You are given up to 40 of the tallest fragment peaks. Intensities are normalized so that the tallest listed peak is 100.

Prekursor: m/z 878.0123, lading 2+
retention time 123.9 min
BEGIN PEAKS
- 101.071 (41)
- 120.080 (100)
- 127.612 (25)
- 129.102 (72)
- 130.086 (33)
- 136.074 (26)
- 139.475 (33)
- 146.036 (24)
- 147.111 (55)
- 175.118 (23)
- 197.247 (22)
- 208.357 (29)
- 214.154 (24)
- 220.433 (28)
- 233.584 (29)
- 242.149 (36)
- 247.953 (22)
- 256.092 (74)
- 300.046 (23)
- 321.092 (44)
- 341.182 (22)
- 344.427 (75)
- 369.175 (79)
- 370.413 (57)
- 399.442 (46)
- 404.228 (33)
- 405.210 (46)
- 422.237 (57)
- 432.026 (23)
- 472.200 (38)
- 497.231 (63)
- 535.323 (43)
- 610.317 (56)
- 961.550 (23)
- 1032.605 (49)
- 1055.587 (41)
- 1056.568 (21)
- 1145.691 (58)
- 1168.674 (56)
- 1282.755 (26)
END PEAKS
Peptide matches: {"(+26.02)-NDIQIIAEALLIQFK": "90%"}
Mods: an acetaldehyde adduct on the N-terminus
Calculated monoisotopic mass: 1753.9978 Da
Share of listed intensity explained: 56%
Bonds covered: 8 of 14
Order taken from the database: N1-D2, A7-L11, Q13-F14
Peak identities: 147.111 -> y(1), 422.237 -> y(3), 535.323 -> y(4), 1032.605 -> y(9), 1145.691 -> y(10), 256.092 -> b(2), 369.175 -> b(3), 497.231 -> b(4), 610.317 -> b(5), 129.102 -> y(1)-H2O, 130.086 -> y(1)-NH3, 404.228 -> y(3)-H2O, 405.210 -> y(3)-NH3, 341.182 -> a(3), 214.154 -> int(IQ-CO), 242.149 -> int(IQ), 101.071 -> imm Q, 120.080 -> imm F

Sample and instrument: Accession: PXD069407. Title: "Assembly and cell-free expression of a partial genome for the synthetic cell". Sample conditions: material: cell-free expression reaction (PURE system); time: 16 h at 37 °C; extract: tryptic digest. The peptides result from digestion with trypsin. The data come from Q Exactive.